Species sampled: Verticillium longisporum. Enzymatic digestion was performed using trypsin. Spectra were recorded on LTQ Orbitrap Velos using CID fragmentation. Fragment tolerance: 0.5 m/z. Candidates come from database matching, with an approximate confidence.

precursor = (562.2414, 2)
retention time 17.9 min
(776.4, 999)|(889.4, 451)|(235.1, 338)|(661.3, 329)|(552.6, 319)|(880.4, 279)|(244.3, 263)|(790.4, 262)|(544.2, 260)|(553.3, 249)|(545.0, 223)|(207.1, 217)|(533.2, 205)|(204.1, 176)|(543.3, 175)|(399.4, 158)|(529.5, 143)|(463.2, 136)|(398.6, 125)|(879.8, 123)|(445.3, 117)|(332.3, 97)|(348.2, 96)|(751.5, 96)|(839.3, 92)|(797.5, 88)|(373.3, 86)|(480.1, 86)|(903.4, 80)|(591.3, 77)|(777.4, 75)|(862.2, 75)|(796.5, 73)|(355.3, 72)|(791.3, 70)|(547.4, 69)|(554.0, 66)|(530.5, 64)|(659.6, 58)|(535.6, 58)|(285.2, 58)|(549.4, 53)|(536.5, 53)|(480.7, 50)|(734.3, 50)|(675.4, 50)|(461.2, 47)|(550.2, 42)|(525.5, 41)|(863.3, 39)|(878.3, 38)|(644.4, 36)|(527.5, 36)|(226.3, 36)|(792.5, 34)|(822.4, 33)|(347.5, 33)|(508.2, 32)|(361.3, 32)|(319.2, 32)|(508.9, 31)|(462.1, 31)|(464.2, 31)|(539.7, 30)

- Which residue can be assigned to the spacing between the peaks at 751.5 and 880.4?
  Gap 128.9: glutamate (E), residue mass 129.0.

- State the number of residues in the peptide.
  9 residues.

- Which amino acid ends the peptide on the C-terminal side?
  Lysine [K].

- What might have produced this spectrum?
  {"M[Dioxidation]ALDQC[Carbamidomethyl]EPK": 0.90}

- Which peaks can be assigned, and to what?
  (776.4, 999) y6|(889.4, 451) y7|(235.1, 338) b2|(661.3, 329) y5|(552.6, 319) none|(880.4, 279) b7|(244.3, 263) y2|(790.4, 262) none|(544.2, 260) none|(553.3, 249) prec-H2O++|(545.0, 223) none|(207.1, 217) a2|(533.2, 205) y4|(204.1, 176) none|(543.3, 175) none|(399.4, 158) none|(529.5, 143) none|(463.2, 136) b4|(398.6, 125) none|(879.8, 123) none|(445.3, 117) y7++ or b4-H2O|(332.3, 97) none|(348.2, 96) b3|(751.5, 96) b6|(839.3, 92) none|(797.5, 88) none|(373.3, 86) y3|(480.1, 86) none|(903.4, 80) none|(591.3, 77) b5|(777.4, 75) y6 isotope|(862.2, 75) none|(796.5, 73) none|(355.3, 72) none|(791.3, 70) none|(547.4, 69) none|(554.0, 66) none|(530.5, 64) none|(659.6, 58) none|(535.6, 58) none|(285.2, 58) none|(549.4, 53) none|(536.5, 53) none|(480.7, 50) y8++|(734.3, 50) b6-NH3|(675.4, 50) none|(461.2, 47) none|(550.2, 42) none|(525.5, 41) none|(863.3, 39) none|(878.3, 38) none|(644.4, 36) y5-NH3|(527.5, 36) none|(226.3, 36) none|(792.5, 34) none|(822.4, 33) none|(347.5, 33) none|(508.2, 32) none|(361.3, 32) none|(319.2, 32) none|(508.9, 31) none|(462.1, 31) none|(464.2, 31) b4 isotope|(539.7, 30) none

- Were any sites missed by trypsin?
  None present.

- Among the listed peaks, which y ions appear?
  y2, y3, y4, y5, y6, y7 and y8.

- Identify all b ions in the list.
  b2, b3, b4, b5, b6 and b7.

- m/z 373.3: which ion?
  m/z 373.3: y3, the last 3 residues (EPK), charge 1+.